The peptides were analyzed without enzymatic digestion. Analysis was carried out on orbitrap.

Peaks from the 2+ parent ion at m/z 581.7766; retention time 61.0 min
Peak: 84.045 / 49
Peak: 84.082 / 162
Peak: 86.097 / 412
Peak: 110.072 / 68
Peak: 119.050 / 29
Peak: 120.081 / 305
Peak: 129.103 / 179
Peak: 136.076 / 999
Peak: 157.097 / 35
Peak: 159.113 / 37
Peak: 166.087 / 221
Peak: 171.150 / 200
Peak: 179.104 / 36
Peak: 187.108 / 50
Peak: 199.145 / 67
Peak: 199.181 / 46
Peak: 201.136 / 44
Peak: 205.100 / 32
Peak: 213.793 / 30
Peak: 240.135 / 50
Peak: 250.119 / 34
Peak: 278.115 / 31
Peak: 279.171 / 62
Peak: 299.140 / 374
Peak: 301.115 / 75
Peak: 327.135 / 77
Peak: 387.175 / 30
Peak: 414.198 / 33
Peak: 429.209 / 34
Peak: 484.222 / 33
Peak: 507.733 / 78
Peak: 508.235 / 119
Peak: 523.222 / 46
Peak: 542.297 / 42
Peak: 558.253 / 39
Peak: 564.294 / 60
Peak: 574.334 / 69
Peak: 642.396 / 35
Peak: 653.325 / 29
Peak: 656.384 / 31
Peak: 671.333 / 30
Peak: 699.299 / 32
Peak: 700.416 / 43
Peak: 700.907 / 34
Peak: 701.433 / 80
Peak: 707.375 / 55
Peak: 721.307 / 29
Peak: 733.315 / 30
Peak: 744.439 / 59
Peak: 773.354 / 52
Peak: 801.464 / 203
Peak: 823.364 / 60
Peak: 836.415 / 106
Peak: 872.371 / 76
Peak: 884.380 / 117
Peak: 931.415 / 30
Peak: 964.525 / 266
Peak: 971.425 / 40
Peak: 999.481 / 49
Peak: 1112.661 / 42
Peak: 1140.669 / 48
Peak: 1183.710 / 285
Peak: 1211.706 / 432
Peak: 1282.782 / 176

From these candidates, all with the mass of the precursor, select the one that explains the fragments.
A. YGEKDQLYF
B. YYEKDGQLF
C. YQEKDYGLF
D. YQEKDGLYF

B. Per candidate, the matched b and y ions number 3 for A, 8 for B, 4 for C and 3 for D.

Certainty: near certain, 99%
Peak identities: 84.045 is imm E-H2O | 84.082 is imm K-NH3 | 86.097 is imm L/I | 120.081 is imm F | 136.076 is imm Y | 166.087 is y1+ | 279.171 is y2+ | 299.140 is a2+ | 301.115 is internal DGQ | 327.135 is b2+ | 414.198 is internal DGQL | 429.209 is internal KDGQ | 699.299 is b5+ | 707.375 is y6+ | 836.415 is y7+ | 884.380 is b7+ | 999.481 is y8+